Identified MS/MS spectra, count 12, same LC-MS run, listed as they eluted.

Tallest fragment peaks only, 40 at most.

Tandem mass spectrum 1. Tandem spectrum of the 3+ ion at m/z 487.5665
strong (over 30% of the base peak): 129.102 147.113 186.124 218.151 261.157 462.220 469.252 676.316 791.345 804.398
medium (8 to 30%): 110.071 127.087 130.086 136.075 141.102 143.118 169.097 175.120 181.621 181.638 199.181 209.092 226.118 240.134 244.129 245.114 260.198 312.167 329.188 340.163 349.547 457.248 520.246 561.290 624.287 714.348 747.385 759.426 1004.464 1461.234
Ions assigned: y1-H2O (129.102) | y1-NH3 (130.086) | y1 (147.113) | a2 (186.124) | y2 (218.151) | y3-H2O (329.188) | b4 (457.248) | y4 (462.220) | y5 (561.290) | y11(2+) (624.287) | y6 (676.316) | y7 (791.345) | y9 (1004.464)
What it could be:
* NVDKNVDDVDEAK: 99%
Share of listed intensity explained: 47%; Precursor neutral mass: 1459.678 Da; Termini: one end was not made by the enzyme; Stretches of unproven order: N1-V2, D3-K4, N5-V6, D10-E11

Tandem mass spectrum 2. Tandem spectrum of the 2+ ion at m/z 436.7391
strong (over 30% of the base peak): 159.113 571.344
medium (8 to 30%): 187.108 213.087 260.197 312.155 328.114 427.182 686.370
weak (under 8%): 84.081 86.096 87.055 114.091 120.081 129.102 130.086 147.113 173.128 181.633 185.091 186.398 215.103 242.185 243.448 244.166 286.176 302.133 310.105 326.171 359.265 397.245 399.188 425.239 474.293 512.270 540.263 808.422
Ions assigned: imm(K-NH3) (84.081) | imm(L/I) (86.096) | y1-H2O (129.102) | y1-NH3 (130.086) | y1 (147.113) | a2 (159.113) | internal DP-CO (185.091) | b2 (187.108) | internal DP (213.087) | internal VD (215.103) | y2-H2O (242.185) | y2 (260.197) | y5(2+) (286.176) | b3 (302.133) | internal VDP (312.155) | internal DPD (328.114) | y3 (359.265) | b4 (399.188) | internal PDVL (425.239) | internal VDPD (427.182) | y4 (474.293) | y5 (571.344) | y6 (686.370)
What it could be:
* SVDPDVLK: 99%
Share of listed intensity explained: 89%; Precursor neutral mass: 871.464 Da; Termini: one end was not made by the enzyme; Stretches of unproven order: S1-V2

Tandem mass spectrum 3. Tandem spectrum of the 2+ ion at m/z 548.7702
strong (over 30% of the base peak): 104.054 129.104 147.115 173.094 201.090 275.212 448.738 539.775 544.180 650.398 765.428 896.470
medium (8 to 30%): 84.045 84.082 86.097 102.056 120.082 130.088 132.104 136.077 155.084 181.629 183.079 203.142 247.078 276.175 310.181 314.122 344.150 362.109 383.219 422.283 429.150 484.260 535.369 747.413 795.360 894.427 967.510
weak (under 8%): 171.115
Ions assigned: imm(E-H2O) (84.045) | imm(K-NH3) (84.082) | imm(L/I) (86.097) | a1 (102.056) | imm(M) (104.054) | imm(F) (120.082) | y1-H2O (129.104) | y1-NH3 (130.088) | y1 (147.115) | a2 (173.094) | b2-H2O (183.079) | b2 (201.090) | internal MD (247.078) | y2 (275.212) | internal FK (276.175) | b3-H2O (314.122) | internal DDL (344.150) | internal MDD (362.109) | y6(2+) (383.219) | y3 (422.283) | b4-H2O (429.150) | y7(2+) (448.738) | y8(2+) (484.260) | y4 (535.369) | precursor-H2O(2+) (539.775) | b5-H2O (544.180) | y5 (650.398) | y6-H2O (747.413) | y6 (765.428) | y7 (896.470) | y8 (967.510)
What it could be:
* EAMDDLFKK: 99%
Share of listed intensity explained: 88%; Precursor neutral mass: 1095.526 Da; Termini: one end was not made by the enzyme; Stretches of unproven order: none

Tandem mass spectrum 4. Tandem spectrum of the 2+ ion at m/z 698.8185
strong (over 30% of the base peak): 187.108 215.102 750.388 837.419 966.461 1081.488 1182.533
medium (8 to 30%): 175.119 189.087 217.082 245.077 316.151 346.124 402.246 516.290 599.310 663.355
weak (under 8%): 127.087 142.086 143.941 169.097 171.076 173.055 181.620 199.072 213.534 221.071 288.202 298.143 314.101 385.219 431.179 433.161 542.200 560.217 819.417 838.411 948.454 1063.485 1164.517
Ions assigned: y1 (175.119) | a2 (187.108) | internal TD-CO (189.087) | internal TD-H2O (199.072) | b2 (215.102) | internal TD (217.082) | internal DE (245.077) | y2 (288.202) | b3-H2O (298.143) | b3 (316.151) | internal TDE (346.124) | y3-NH3 (385.219) | y3 (402.246) | b4 (431.179) | y4 (516.290) | b5 (560.217) | y5 (663.355) | y6 (750.388) | y7-H2O (819.417) | y7 (837.419) | y8-H2O (948.454) | y8 (966.461) | y9-H2O (1063.485) | y9 (1081.488) | y10-H2O (1164.517) | y10 (1182.533)
What it could be:
* DVTDESSFNNIR: 99%
Share of listed intensity explained: 92%; Precursor neutral mass: 1395.622 Da; Termini: one end was not made by the enzyme; Stretches of unproven order: D1-V2

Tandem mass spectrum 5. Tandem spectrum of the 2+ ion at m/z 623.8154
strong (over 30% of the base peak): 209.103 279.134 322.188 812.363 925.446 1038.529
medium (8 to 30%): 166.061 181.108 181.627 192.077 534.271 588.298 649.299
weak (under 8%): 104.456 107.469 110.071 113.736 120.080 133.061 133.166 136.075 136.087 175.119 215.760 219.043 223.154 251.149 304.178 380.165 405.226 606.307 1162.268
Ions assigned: imm(H) (110.071) | imm(Y) (136.075) | y1 (175.119) | a2 (181.108) | b2 (209.103) | internal HI-CO (223.154) | internal HI (251.149) | b3-H2O (304.178) | b3 (322.188) | y3 (405.226) | y4 (534.271) | y9(2+) (588.298) | y5 (649.299) | y6 (812.363) | y7 (925.446) | y8 (1038.529)
What it could be:
* AHILYDEVMR: 99%
Share of listed intensity explained: 75%; Precursor neutral mass: 1245.616 Da; Termini: one end was not made by the enzyme; Stretches of unproven order: V8-M9

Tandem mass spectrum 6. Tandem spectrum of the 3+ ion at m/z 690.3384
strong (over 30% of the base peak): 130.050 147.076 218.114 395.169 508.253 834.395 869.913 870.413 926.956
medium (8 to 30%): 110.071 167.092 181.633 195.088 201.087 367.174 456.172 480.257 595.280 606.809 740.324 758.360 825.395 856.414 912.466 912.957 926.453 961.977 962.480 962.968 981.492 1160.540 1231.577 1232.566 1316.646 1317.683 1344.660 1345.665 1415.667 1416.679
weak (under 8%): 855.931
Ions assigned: imm(H) (110.071) | y1-NH3 (130.050) | y1 (147.076) | internal GH-CO (167.092) | internal GH (195.088) | b2 (201.087) | y2 (218.114) | a4 (367.174) | b4 (395.169) | internal PGEGD (456.172) | a5 (480.257) | b5 (508.253) | b6 (595.280) | b12(2+) (606.809) | b17-H2O(2+) (825.395) | b17(2+) (834.395) | b18(2+) (869.913) | b18(2+) iso1 (870.413) | b19(2+) (926.453) | b19(2+) iso1 (926.956) | b20(2+) (961.977) | b20(2+) iso1 (962.480)
What it could be:
* AEGHISYGGALRPGEGDAIAQ: 99%
Share of listed intensity explained: 75%; Precursor neutral mass: 2067.993 Da; Termini: one end was not made by the enzyme; Stretches of unproven order: A1-E2, G3-H4, Y7-R12, P13-D17

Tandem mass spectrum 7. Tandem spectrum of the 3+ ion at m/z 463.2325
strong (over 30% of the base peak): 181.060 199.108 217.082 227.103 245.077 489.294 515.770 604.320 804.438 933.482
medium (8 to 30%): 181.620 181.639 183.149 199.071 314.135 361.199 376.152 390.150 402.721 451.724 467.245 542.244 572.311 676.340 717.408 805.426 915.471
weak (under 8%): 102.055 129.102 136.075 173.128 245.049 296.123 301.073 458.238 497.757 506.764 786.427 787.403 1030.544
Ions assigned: imm(E) (102.055) | y1-H2O (129.102) | internal PE-CO (199.108) | a2 (217.082) | internal PE (227.103) | b2 (245.077) | internal PES-H2O (296.123) | internal PES (314.135) | y6(2+) (402.721) | y7-H2O(2+) (458.238) | y7(2+) (467.245) | y3 (489.294) | y8-H2O(2+) (506.764) | y8(2+) (515.770) | internal PESID (542.244) | y9(2+) (572.311) | y4 (604.320) | y5 (717.408) | y6-H2O (786.427) | y6-NH3 (787.403) | y6 (804.438) | y7-H2O (915.471) | y7 (933.482) | y8 (1030.544)
What it could be:
* DELPESIDWRK: 99%
Share of listed intensity explained: 79%; Precursor neutral mass: 1386.676 Da; Termini: one end was not made by the enzyme; Stretches of unproven order: D1-E2, W9-K11

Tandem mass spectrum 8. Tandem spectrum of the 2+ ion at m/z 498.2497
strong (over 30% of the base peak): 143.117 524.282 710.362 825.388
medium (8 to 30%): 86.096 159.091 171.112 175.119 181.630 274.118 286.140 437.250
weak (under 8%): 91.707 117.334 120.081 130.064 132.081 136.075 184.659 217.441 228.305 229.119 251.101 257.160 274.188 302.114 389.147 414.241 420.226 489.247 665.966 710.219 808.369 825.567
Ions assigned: imm(L/I) (86.096) | imm(Y) (136.075) | a2 (143.117) | imm(W) (159.091) | b2 (171.112) | y1 (175.119) | internal ID (229.119) | internal SY (251.101) | y2-NH3 (257.160) | internal WS (274.118) | y2 (274.188) | b3 (286.140) | internal DW (302.114) | internal DWS (389.147) | y3-NH3 (420.226) | y3 (437.250) | precursor-H2O(2+) (489.247) | y4 (524.282) | y5 (710.362) | y6-NH3 (808.369) | y6 (825.388)
What it could be:
* GIDWSYVR: 99%
Share of listed intensity explained: 91%; Precursor neutral mass: 994.485 Da; Termini: one end was not made by the enzyme; Stretches of unproven order: G1-I2

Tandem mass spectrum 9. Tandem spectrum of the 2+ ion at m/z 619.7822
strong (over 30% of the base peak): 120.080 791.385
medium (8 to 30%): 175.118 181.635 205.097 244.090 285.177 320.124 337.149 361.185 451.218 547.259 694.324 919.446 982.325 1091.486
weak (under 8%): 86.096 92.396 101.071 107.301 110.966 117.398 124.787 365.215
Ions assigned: imm(Q) (101.071) | imm(F) (120.080) | y1 (175.118) | b2 (205.097) | internal DQ (244.090) | b3 (320.124) | y3 (361.185) | y7-H2O(2+) (451.218) | y4 (547.259) | y5 (694.324) | y6 (791.385) | y7 (919.446) | y9 (1091.486)
What it could be:
* FGDQPFWGER: 99%
Share of listed intensity explained: 74%; Precursor neutral mass: 1237.550 Da; Termini: one end was not made by the enzyme; Stretches of unproven order: G8-E9

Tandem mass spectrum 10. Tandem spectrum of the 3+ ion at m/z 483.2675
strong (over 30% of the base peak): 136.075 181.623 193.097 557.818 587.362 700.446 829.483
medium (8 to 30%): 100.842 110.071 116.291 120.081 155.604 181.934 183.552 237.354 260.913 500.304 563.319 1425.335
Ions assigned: imm(Y) (136.075) | a2 (193.097) | y9(2+) (500.304) | y10(2+) (557.818) | y5 (587.362) | y6 (700.446) | y7 (829.483)
What it could be:
* GYLDGLEIGQVRK: 90%
Share of listed intensity explained: 56%; Protein: ATP synthase subunit alpha, chloroplastic (atpA, P56757); Precursor neutral mass: 1446.781 Da; Termini: one end was not made by the enzyme; Stretches of unproven order: G1-L3, G5-L6, G9-K13

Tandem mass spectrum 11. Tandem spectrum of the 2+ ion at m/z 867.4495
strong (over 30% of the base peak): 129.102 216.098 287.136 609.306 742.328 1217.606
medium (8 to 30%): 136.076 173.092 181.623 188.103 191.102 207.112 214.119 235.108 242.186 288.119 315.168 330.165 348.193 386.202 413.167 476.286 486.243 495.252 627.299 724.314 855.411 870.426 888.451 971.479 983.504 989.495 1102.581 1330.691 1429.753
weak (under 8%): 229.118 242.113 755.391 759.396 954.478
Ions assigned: imm(Y) (136.076) | y2-H2O (173.092) | internal NT-CO (188.103) | y2 (191.102) | a2 (207.112) | internal VN (214.119) | internal NT (216.098) | internal LD (229.118) | b2 (235.108) | internal LK (242.186) | y3-H2O (287.136) | y3-NH3 (288.119) | internal VNT (315.168) | internal TLD (330.165) | b3 (348.193) | y4-H2O (386.202) | internal PDAE (413.167) | b4 (476.286) | b9-H2O(2+) (486.243) | b9(2+) (495.252) | b11(2+) (609.306) | internal PDAETL (627.299) | b7 (759.396) | b8-H2O (870.426) | b8 (888.451) | b9-H2O (971.479) | b9 (989.495) | b10 (1102.581) | b11 (1217.606) | b12 (1330.691) | b13 (1429.753)
What it could be:
* YALKPDAETLDIVNTA: 99%
Share of listed intensity explained: 79%; Protein: (thale cress) hypothetical protein (At3g17020, A0A384KJY5); Precursor neutral mass: 1732.884 Da; Termini: one end was not made by the enzyme; Stretches of unproven order: Y1-A2, P5-A7, T15-A16

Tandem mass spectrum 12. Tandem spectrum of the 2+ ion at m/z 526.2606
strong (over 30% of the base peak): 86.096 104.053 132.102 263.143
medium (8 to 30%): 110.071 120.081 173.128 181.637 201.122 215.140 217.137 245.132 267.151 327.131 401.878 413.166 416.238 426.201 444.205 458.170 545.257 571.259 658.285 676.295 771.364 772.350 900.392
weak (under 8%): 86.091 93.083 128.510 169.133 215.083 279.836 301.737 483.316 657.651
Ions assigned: imm(L/I) (86.096) | imm(M) (104.053) | y1 (132.102) | a2 (173.128) | b2 (201.122) | y2-H2O (245.132) | y2 (263.143) | b4-H2O (426.201) | b4 (444.205) | b5 (545.257) | b6-H2O (658.285) | b6 (676.295) | b7-H2O (771.364) | b7-NH3 (772.350)
What it could be:
* TVENTMLML: 99%
Share of listed intensity explained: 67%; Protein: Magnesium protoporphyrin IX methyltransferase, chloroplastic (CHLM, Q9SW18); Precursor neutral mass: 1050.507 Da; Termini: one end was not made by the enzyme; Stretches of unproven order: T1-V2, E3-N4

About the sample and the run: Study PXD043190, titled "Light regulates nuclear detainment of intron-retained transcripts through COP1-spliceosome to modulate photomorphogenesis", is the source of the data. Derived from Arabidopsis thaliana. Recorded for this sample: genotype: DCS1 overexpression (YFP tag); treatment: immunoprecipitation bait DCS1 (YFP tag). The enzyme used for digestion was trypsin. The instrument in this experiment was Orbitrap Fusion; ions were fragmented by HCD.